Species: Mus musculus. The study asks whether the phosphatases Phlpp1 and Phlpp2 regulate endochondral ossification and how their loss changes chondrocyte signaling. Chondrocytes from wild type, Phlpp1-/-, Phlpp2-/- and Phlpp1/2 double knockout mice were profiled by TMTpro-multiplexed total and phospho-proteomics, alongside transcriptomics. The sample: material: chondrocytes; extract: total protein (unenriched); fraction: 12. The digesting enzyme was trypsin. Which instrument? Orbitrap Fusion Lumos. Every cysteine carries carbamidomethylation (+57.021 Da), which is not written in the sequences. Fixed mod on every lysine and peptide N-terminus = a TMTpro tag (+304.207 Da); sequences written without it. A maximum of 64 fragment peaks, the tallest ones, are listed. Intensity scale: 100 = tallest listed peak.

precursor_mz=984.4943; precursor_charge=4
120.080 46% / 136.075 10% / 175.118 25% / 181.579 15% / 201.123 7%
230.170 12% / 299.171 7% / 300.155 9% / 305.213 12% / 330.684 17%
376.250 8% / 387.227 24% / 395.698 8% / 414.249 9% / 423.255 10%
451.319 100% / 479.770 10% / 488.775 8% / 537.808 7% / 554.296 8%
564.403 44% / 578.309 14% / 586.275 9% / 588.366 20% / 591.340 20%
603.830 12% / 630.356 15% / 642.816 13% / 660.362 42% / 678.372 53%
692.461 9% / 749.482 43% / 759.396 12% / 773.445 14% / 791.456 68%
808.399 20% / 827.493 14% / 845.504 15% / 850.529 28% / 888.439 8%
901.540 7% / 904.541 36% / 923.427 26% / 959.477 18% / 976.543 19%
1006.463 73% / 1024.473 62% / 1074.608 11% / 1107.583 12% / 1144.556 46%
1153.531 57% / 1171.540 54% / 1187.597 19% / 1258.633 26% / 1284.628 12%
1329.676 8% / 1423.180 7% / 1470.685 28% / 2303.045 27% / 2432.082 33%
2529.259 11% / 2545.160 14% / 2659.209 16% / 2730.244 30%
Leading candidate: ASGASILSTLANLEGEETFEVTMLGQAEEVVQER, carrying a sodium ion in place of a proton (+21.982 Da) at an undetermined site (0.40)
Labelled peaks: 120.080 imm(F), 175.118 y1, 299.171 internal-LAN, 300.155 internal-LEG, 305.213 whole tag, 376.250 b1, 591.340 b4, 630.356 y5, 660.362 b5-H2O, 678.372 b5, 759.396 y6, 773.445 b6-H2O, 791.456 b6, 888.439 y7, 904.541 b7, 959.477 y8, 1074.608 b9-H2O, 1144.556 y10, 2303.045 y20, 2432.082 y21, 2529.259 b22-H2O, 2545.160 y22, 2659.209 y23, 2730.244 y24